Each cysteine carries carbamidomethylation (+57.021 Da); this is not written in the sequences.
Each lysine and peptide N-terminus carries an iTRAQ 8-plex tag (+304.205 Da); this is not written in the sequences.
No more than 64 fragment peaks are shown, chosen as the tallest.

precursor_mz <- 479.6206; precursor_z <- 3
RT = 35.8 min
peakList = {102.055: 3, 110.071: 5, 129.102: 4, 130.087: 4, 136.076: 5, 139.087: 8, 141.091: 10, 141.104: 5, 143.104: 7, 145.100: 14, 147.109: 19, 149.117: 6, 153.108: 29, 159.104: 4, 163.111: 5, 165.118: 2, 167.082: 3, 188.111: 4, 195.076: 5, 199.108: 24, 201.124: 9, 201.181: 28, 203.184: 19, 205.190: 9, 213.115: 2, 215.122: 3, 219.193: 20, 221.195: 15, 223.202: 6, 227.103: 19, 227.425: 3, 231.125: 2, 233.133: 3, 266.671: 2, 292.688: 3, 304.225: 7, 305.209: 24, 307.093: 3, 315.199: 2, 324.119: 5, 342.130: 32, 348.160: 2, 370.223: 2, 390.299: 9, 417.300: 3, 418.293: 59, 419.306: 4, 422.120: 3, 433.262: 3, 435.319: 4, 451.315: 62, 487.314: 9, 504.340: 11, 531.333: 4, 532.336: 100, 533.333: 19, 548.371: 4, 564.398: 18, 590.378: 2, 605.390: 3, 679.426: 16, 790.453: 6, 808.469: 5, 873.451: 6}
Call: LNPEDIK - high, 99%
Modifications: only the fixed ones
Chemical formula: C50[13C]14H109N15[15N]2O19
Calculated monoisotopic mass: 1435.8496 Da
Precursor error: -6.7 ppm
Bond coverage: 6 of 6
Species: Capra hircus
Neutral mass: 1435.840 Da
Residues whose order the peaks leave open: none
Peaks accounted for:
- immonium E, 102.055
- tag ion, 305.209
- internal-PED-H2O, 324.119
- internal-PED, 342.130
- a1+, 390.299
- b1+, 418.293
- y1+, 451.315
- a2+, 504.340
- b2+, 532.336
- y2+, 564.398
- y3+, 679.426
- y4-H2O+, 790.453
- y4+, 808.469
- b5+, 873.451

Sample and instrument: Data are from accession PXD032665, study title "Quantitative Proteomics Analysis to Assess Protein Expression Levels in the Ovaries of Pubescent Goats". Sample origin: Capra hircus. Recorded for this sample: strain: Anhui white goat; material: ovary; itraq mix: prepubertal and pubertal ovaries. The protease here was trypsin. Tandem mass spectra were obtained on Q Exactive HF.